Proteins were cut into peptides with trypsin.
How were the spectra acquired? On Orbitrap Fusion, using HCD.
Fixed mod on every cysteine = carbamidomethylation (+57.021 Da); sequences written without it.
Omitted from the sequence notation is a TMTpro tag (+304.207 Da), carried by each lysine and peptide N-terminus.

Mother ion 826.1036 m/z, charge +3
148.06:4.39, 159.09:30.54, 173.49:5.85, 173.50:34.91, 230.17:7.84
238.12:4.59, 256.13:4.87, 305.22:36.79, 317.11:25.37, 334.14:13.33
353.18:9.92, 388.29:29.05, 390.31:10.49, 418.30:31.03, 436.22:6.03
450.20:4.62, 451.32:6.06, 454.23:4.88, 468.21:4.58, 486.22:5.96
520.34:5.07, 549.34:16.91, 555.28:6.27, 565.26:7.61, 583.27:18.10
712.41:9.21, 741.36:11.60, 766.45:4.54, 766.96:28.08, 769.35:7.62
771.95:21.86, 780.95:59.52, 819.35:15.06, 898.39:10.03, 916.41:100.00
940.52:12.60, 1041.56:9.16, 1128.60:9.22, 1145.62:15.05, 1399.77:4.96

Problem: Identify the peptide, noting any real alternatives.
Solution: {"IMYDLTSKPPGTTEWE": 0.99}

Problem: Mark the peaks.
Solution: 916.41 y8, 780.95 b8 2+, 305.22 intact tag, 418.30 b1, 159.09 imm. W, 771.95 b8-H2O 2+, 583.27 internal PPGTTE, 549.34 b2, 819.35 y7, 334.14 y2, 940.52 b5, 390.31 a1, 898.39 y8-H2O, 353.18 internal PPGT, 1128.60 b7, 712.41 b3, 1041.56 b6, 486.22 internal PGTTE, 520.34 internal SK, 454.23 internal PPGTT, 256.13 internal PGT, 238.12 internal PGT-H2O, 148.06 y1

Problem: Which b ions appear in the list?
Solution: b1, b2, b3, b5, b6, b7 and b8.

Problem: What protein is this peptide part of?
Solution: GMP synthase [glutamine-hydrolyzing] (Gmps, Q3THK7), residues 678 to 693.

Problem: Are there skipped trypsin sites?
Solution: It has none.

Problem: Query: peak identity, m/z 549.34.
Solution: The identity of the m/z 549.34 peak is b2: the first 2 residues (IM), charge 1+.